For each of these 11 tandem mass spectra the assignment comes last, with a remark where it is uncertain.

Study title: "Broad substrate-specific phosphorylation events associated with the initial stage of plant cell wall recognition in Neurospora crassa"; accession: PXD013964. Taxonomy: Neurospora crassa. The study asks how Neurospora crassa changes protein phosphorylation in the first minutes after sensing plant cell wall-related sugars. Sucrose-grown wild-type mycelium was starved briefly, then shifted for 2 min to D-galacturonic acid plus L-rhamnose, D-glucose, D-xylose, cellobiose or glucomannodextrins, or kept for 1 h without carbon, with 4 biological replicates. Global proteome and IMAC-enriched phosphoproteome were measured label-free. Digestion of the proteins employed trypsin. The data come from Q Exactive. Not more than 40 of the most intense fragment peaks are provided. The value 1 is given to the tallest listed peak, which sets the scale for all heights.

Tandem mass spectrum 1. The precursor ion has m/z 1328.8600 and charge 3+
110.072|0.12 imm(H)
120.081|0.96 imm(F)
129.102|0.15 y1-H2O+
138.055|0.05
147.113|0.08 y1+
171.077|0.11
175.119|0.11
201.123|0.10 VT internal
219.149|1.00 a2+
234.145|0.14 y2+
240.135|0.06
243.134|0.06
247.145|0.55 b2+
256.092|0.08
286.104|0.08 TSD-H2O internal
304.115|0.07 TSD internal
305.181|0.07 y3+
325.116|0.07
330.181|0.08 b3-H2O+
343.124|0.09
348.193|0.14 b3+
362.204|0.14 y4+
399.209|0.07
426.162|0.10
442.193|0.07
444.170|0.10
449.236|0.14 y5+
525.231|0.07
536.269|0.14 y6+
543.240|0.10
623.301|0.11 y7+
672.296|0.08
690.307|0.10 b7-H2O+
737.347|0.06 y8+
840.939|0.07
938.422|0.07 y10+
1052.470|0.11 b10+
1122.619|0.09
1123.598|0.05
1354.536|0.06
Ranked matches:
#1 FVTSDGTVNMQDSAIDDEVHMS[+79.9663]GDEGDNSNNSSSGASK: 0.40
#2 FVTSDGTVNMQDS[+79.9663]AIDDEVHMSGDEGDNSNNSSSGASK: 0.25
#3 FVTSDGT[+79.9663]VNMQDSAIDDEVHMSGDEGDNSNNSSSGASK: 0.10
#4 FVTS[+79.9663]DGTVNMQDSAIDDEVHMSGDEGDNSNNSSSGASK: 0.05
The fragments leave the site open.

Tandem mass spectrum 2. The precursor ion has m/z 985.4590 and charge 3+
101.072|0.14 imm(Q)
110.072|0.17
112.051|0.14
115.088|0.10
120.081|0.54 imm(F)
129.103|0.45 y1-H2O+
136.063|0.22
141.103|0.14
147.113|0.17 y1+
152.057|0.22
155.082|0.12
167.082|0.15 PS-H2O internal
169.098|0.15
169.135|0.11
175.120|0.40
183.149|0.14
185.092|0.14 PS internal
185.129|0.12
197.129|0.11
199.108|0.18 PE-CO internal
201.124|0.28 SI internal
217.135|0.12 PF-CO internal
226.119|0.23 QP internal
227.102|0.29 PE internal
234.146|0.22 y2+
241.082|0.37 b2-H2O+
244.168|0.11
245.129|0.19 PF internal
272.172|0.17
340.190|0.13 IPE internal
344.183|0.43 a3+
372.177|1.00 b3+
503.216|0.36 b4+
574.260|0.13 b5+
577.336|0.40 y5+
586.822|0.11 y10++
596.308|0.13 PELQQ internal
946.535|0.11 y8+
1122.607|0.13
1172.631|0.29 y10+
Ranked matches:
#1 [+42.0106]-TDIMAQPMTTEGS[+79.9663]PSIPELQQPFVSK: 0.55
#2 [+42.0106]-TDIMAQPMTTEGSPS[+79.9663]IPELQQPFVSK: 0.20
#3 [+42.0106]-TDIMAQPMT[+79.9663]TEGSPSIPELQQPFVSK: 0.05
#4 [+42.0106]-TDIMAQPMTT[+79.9663]EGSPSIPELQQPFVSK: 0.05
The fragments leave the site open.

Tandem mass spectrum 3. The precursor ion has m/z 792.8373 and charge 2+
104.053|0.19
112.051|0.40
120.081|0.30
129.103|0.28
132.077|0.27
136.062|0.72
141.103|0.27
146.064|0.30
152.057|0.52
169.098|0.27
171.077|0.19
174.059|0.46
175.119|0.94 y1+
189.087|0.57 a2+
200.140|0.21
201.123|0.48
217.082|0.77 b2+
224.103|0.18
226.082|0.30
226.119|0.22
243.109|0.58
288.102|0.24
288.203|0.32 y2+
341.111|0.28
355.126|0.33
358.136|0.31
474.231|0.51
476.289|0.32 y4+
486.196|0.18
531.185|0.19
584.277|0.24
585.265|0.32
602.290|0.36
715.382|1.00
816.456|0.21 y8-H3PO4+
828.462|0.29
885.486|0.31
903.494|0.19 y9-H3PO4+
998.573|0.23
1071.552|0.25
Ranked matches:
#1 SESS[+79.9663]LST[+79.9663]GSLSTIR: 0.35
#2 SESS[+79.9663]LSTGS[+79.9663]LSTIR: 0.20
#3 SES[+79.9663]SLST[+79.9663]GSLSTIR: 0.15
#4 SES[+79.9663]SLSTGS[+79.9663]LSTIR: 0.05
The fragments leave the site open.

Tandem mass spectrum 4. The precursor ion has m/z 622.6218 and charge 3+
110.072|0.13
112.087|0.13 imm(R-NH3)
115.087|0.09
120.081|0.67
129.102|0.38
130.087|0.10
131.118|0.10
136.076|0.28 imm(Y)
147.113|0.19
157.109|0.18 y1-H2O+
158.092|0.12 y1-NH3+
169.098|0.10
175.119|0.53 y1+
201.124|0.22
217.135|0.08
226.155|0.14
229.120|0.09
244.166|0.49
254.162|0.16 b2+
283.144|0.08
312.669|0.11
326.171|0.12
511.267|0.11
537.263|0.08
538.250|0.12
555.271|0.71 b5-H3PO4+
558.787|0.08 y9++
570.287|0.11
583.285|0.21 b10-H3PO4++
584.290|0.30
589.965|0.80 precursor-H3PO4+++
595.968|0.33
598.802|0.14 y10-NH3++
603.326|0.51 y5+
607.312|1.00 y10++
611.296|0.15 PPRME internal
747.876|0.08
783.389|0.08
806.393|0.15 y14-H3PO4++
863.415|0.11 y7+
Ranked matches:
#1 RPSMT[+79.9663]PPRMEPPYAR: 0.80
#2 RPS[+79.9663]MTPPRMEPPYAR: 0.20
The fragments leave the site open.

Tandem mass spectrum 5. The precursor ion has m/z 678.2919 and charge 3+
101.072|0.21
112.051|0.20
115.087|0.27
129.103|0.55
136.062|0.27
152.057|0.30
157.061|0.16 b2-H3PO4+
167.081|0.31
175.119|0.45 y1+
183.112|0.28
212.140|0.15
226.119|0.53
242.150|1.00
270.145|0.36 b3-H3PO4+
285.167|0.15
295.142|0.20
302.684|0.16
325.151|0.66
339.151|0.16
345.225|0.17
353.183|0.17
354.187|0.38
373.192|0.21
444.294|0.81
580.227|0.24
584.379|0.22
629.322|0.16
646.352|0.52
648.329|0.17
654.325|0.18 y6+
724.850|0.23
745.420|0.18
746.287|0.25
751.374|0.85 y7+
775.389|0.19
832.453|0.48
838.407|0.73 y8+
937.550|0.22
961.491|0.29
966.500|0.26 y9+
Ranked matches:
#1 SS[+79.9663]LTS[+79.9663]GSSSIKSPGFSTSR: 0.20
#2 S[+79.9663]SLTS[+79.9663]GSSSIKSPGFSTSR: 0.10
#3 SS[+79.9663]LTSGS[+79.9663]SSIKSPGFSTSR: 0.10
#4 S[+79.9663]SLTSGS[+79.9663]SSIKSPGFSTSR: 0.05
The fragments leave the site open.

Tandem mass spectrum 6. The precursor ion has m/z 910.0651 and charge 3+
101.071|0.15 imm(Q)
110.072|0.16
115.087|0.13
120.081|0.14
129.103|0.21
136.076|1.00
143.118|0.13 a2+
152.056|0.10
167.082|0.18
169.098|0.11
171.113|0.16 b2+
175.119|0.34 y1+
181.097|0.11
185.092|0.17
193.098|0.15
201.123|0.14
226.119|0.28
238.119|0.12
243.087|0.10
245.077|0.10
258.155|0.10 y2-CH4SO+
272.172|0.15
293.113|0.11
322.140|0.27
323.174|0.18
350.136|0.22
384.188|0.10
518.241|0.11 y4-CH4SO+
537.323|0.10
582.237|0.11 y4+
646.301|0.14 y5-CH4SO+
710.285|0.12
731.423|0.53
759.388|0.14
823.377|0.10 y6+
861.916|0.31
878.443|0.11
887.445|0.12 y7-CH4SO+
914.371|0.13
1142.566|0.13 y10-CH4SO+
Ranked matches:
#1 GILSAS[+79.9663]PPATTSDEDPSAQLQMEM[+15.9949]R: 0.25
#2 GILS[+79.9663]ASPPATTSDEDPSAQLQM[+15.9949]EMR: 0.15
#3 GILSASPPATTSDEDPS[+79.9663]AQLQMEM[+15.9949]R: 0.10
#4 GILS[+79.9663]ASPPATTSDEDPSAQLQMEM[+15.9949]R: 0.05
The fragments leave the site open.

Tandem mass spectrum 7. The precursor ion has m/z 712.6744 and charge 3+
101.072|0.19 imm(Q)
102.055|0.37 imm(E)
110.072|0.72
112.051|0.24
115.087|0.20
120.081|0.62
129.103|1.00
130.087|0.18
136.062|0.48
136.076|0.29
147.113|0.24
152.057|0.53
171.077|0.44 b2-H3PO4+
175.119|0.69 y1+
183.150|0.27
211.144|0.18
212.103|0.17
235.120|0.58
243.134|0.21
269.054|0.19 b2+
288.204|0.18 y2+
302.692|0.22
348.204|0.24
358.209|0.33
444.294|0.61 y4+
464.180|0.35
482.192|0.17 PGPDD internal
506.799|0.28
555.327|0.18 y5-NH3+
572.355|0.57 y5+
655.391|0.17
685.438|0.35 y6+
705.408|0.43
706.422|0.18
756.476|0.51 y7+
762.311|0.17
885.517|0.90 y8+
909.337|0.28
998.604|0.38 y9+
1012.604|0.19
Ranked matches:
#1 ST[+79.9663]PGPDDQM[+15.9949]IIEAIQGVLR: 0.75
#2 S[+79.9663]TPGPDDQM[+15.9949]IIEAIQGVLR: 0.20
The fragments leave the site open.

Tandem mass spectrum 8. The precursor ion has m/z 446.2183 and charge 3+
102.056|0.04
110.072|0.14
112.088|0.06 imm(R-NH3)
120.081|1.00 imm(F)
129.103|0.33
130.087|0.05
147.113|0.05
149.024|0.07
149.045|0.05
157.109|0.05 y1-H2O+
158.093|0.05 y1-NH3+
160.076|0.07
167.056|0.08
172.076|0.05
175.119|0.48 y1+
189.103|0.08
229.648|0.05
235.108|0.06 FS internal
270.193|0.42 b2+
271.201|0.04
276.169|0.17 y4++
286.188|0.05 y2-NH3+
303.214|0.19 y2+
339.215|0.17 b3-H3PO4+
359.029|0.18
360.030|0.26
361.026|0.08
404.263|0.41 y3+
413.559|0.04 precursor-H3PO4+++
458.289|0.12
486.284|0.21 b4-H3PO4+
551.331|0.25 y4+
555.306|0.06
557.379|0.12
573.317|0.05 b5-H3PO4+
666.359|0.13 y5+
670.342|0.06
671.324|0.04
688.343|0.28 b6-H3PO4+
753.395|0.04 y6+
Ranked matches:
#1 RLS[+79.9663]FSDFTKR: 0.95
Calculated monoisotopic mass: 1335.6337 Da

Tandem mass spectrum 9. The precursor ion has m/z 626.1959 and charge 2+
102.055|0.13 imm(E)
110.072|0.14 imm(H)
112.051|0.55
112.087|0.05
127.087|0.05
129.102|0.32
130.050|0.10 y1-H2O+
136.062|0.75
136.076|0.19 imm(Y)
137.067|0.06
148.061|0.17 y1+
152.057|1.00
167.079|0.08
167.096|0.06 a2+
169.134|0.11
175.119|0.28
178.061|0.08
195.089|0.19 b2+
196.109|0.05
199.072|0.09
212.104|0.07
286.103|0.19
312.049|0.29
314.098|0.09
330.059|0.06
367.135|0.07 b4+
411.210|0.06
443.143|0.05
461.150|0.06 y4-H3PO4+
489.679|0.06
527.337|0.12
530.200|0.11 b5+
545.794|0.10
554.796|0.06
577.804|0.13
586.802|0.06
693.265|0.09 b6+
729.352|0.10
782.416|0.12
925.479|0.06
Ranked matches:
#1 GHGDYYDS[+79.9663]EE: 0.98
Calculated monoisotopic mass: 1250.3765 Da

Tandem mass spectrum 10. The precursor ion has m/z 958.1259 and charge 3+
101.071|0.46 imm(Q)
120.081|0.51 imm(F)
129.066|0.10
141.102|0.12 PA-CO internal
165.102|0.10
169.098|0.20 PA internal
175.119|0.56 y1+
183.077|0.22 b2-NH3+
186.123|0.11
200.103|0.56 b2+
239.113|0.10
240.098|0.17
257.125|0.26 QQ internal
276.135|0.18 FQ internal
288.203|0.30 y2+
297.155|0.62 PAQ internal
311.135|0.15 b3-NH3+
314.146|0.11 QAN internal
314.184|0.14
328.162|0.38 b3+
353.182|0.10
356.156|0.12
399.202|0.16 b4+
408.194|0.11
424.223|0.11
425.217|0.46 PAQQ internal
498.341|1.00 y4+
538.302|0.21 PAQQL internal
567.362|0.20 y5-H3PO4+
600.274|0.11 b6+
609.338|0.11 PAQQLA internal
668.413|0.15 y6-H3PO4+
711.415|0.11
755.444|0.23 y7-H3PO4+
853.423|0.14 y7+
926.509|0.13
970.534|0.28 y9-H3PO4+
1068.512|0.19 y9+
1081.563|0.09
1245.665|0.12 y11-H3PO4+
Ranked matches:
#1 AQQANSSSFPAQQLAFQSQSTS[+79.9663]PILR: 0.90
Calculated monoisotopic mass: 2871.3553 Da

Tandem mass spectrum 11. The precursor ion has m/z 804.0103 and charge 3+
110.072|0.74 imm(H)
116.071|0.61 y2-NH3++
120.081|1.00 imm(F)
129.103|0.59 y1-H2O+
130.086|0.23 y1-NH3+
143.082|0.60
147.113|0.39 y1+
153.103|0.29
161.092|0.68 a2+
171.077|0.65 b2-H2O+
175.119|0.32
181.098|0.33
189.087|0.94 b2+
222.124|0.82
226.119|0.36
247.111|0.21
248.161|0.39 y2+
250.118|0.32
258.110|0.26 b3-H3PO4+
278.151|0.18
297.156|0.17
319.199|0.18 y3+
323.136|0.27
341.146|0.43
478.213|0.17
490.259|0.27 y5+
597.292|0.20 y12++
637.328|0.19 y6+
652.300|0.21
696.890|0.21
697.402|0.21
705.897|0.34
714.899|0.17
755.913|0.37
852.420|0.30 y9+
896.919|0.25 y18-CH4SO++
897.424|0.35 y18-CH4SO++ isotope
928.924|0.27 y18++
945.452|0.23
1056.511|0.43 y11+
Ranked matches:
#1 STS[+79.9663]TPPSM[+15.9949]FGQHGFGSAFGNATK: 0.40
#2 STST[+79.9663]PPSM[+15.9949]FGQHGFGSAFGNATK: 0.35
#3 S[+79.9663]TSTPPSM[+15.9949]FGQHGFGSAFGNATK: 0.10
#4 ST[+79.9663]STPPSM[+15.9949]FGQHGFGSAFGNATK: 0.05
The fragments leave the site open.